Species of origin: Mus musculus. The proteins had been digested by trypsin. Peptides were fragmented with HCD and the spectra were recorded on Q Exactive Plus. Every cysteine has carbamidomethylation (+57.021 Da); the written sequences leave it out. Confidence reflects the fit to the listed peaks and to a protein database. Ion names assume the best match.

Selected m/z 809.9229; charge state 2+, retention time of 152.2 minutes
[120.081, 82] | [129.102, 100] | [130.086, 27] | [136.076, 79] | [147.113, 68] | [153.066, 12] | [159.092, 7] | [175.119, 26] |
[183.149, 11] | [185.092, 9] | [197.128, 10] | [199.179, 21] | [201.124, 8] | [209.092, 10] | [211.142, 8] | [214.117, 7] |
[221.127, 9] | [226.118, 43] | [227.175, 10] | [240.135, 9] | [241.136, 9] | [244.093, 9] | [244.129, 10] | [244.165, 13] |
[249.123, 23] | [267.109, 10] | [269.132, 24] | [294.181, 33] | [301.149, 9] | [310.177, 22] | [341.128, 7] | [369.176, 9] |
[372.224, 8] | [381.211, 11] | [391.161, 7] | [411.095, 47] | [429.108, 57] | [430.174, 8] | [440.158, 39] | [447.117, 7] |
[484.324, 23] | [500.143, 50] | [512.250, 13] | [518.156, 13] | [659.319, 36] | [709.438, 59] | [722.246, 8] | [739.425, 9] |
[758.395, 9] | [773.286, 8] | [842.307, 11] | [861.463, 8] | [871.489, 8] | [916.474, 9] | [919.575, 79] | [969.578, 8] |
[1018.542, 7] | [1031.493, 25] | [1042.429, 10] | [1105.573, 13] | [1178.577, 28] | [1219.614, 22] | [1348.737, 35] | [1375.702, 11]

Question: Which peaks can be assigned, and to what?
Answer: 147.113 is y1, 310.177 is y2, 381.211 is y3, 512.250 is y4, 659.319 is y5, 758.395 is y6, 871.489 is y7, 1018.542 is y8, 1105.573 is y9, 1219.614 is y10, 1375.702 is y12, 244.129 is b2, 301.149 is b3, 129.102 is y1-H2O, 130.086 is y1-NH3, 226.118 is b2-H2O, 120.081 is imm(F), 136.076 is imm(Y)

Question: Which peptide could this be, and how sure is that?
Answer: DKGVNSFLVFMAYK 0.90

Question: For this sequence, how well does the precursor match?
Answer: Computed m/z 809.9185, giving +5.4 ppm error.

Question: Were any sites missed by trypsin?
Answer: The count is 1, after K2.

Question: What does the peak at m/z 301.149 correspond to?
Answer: That's b3 at m/z 301.149, in other words the first 3 residues (DKG), charge 1+.